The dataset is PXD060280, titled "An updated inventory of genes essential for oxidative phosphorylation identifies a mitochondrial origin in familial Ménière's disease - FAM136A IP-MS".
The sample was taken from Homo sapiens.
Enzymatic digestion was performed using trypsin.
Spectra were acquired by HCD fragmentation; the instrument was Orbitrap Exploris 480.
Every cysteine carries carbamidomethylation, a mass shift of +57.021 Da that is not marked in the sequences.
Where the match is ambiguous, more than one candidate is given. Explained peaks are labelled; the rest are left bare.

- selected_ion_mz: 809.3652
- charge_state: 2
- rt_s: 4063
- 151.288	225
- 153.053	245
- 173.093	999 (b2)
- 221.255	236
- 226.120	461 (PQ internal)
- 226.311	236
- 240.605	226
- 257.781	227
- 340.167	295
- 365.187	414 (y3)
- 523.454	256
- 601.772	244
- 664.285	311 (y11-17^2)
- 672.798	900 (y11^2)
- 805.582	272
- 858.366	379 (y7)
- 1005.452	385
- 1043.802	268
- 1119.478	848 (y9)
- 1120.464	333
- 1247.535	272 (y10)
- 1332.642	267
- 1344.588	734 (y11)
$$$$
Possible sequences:
1. TATPQNFSNYESMK, probability 99%
Mods: none
Molecular formula: C69H104N18O25S
Mass error: +1.1 ppm
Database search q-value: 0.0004
From protein: Acyl-coenzyme A synthetase ACSM3, mitochondrial (ACSM3, Q53FZ2)
Residues: 34-47
Residues whose order the peaks leave open: T1-A2, N6-F7, S8-E11, S12-K14